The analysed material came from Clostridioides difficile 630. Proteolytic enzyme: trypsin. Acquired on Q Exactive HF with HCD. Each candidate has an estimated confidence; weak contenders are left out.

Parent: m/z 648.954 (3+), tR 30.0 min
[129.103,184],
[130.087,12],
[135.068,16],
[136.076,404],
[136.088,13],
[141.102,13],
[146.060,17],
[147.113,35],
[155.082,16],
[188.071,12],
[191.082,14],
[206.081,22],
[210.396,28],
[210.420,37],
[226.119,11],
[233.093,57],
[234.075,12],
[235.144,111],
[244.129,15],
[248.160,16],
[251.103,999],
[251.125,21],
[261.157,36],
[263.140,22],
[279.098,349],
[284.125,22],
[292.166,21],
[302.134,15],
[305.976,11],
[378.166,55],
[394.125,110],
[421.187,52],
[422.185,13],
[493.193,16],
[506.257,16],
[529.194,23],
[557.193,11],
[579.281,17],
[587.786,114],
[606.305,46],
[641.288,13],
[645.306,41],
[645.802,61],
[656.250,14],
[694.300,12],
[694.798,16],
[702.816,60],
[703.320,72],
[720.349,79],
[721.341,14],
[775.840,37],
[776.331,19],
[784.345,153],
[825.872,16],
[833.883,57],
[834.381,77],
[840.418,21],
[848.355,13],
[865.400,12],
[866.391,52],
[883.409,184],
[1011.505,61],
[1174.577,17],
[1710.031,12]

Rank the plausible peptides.
DYVYDDYKYNK[Carbamidomethyl]C[Carbamidomethyl]NK
ID confidence: 90%
Also possible: n/a

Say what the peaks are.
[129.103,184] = y1-18,
[130.087,12] = y1-17,
[135.068,16] = n/a,
[136.076,404] = imm. Y,
[136.088,13] = n/a,
[141.102,13] = n/a,
[146.060,17] = n/a,
[147.113,35] = y1,
[155.082,16] = n/a,
[188.071,12] = n/a,
[191.082,14] = n/a,
[206.081,22] = n/a,
[210.396,28] = n/a,
[210.420,37] = n/a,
[226.119,11] = n/a,
[233.093,57] = n/a,
[234.075,12] = n/a,
[235.144,111] = internal YV-28,
[244.129,15] = y2-17,
[248.160,16] = n/a,
[251.103,999] = a2,
[251.125,21] = n/a,
[261.157,36] = y2,
[263.140,22] = internal YV,
[279.098,349] = b2,
[284.125,22] = n/a,
[292.166,21] = internal YK,
[302.134,15] = n/a,
[305.976,11] = n/a,
[378.166,55] = b3,
[394.125,110] = internal YDD,
[421.187,52] = y3,
[422.185,13] = n/a,
[493.193,16] = internal VYDD,
[506.257,16] = y7^2,
[529.194,23] = n/a,
[557.193,11] = internal YDDY,
[579.281,17] = y8-17^2,
[587.786,114] = y8^2,
[606.305,46] = y4,
[641.288,13] = n/a,
[645.306,41] = y9^2,
[645.802,61] = y9^2+i,
[656.250,14] = b5,
[694.300,12] = y10-17^2,
[694.798,16] = y10-17^2+i,
[702.816,60] = y10^2,
[703.320,72] = y5-17,
[720.349,79] = y5,
[721.341,14] = n/a,
[775.840,37] = y11-17^2,
[776.331,19] = n/a,
[784.345,153] = y11^2,
[825.872,16] = n/a,
[833.883,57] = y12^2,
[834.381,77] = y12^2+i,
[840.418,21] = n/a,
[848.355,13] = n/a,
[865.400,12] = n/a,
[866.391,52] = y6-17,
[883.409,184] = y6,
[1011.505,61] = y7,
[1174.577,17] = y8,
[1710.031,12] = n/a